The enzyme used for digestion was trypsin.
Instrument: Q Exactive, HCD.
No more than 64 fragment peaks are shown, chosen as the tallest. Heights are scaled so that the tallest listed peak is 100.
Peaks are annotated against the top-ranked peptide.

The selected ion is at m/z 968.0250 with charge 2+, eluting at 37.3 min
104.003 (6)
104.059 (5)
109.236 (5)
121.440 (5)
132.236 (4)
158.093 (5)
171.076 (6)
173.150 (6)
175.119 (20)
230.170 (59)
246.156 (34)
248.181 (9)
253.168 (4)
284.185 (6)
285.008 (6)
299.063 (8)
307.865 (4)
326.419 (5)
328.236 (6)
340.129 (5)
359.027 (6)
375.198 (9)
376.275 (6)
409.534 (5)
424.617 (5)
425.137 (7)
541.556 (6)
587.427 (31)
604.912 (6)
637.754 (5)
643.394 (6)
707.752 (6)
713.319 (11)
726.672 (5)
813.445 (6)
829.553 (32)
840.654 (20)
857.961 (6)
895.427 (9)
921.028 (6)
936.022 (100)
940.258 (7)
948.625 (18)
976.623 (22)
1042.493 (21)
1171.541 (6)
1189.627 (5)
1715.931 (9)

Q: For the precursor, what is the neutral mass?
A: The neutral mass is 1934.035 Da, from (m/z − 1.00728) × 2.

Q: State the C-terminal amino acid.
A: Arginine, written R.

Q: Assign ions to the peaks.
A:
mz,ion
175.119,y1 +R
246.156,y2 +A
375.198,y3 +E
587.427,b1 +[TMT6plex]-K[TMT6plex]
829.553,b3 +IE
976.623,b4 +F
158.093,y1-17
895.427,y8-64
1042.493,y9-64
1171.541,y10-64
948.625,a4
936.022,precursor-64^2
230.170,intact tag

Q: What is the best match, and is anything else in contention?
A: [TMT6plex]-K[TMT6plex]IEFPM[Oxidation]PNEEAR (confidence 0.99)

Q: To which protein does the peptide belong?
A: 26S proteasome regulatory subunit 6A (Psmc3, O88685), residues 354 to 365.

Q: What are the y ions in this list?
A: y1, y2 and y3.

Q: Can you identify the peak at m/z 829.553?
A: The identity of the m/z 829.553 peak is b3: the first 3 residues (KIE), charge 1+.